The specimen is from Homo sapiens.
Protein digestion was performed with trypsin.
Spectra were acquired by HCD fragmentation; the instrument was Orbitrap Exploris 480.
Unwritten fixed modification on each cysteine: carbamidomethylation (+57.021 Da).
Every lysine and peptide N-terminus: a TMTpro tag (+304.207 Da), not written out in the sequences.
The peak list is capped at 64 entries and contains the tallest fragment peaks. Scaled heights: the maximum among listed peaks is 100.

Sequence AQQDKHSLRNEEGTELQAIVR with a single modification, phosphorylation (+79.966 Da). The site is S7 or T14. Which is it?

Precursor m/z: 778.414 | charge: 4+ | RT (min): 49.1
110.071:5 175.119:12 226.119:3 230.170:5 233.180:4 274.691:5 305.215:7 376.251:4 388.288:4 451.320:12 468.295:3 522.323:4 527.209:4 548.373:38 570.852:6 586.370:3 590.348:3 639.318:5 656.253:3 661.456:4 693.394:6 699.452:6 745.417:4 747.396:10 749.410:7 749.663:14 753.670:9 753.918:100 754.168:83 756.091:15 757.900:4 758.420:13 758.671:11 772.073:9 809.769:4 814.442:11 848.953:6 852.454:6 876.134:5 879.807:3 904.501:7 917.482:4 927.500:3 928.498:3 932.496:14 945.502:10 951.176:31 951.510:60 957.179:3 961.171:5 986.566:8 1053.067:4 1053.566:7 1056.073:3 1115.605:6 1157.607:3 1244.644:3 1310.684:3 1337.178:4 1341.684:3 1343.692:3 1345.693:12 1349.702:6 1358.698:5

Compatible with y14++ at 814.442, y9 at 986.566 and y10 at 1115.605: S7. Not compatible: T14. Assigned site S7: AQQDKHS[Phospho]LRNEEGTELQAIVR.

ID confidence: secure
Interpreted peaks: 753.918 -> p-H3PO4++++; 754.168 -> p-H3PO4++++ iso1; 175.119 -> y1; 814.442 -> y14++; 747.396 -> b4; 986.566 -> y9; 305.215 -> cleaved tag; 699.452 -> y6; 848.953 -> y15-H3PO4++; 693.394 -> b7-H3PO4++; 1115.605 -> y10; 1358.698 -> y12; 110.071 -> imm H; 757.900 -> y13++; 917.482 -> y16-H3PO4++; 376.251 -> b1; 590.348 -> b5++; 1157.607 -> b15-H3PO4++; 1244.644 -> y11; 586.370 -> y5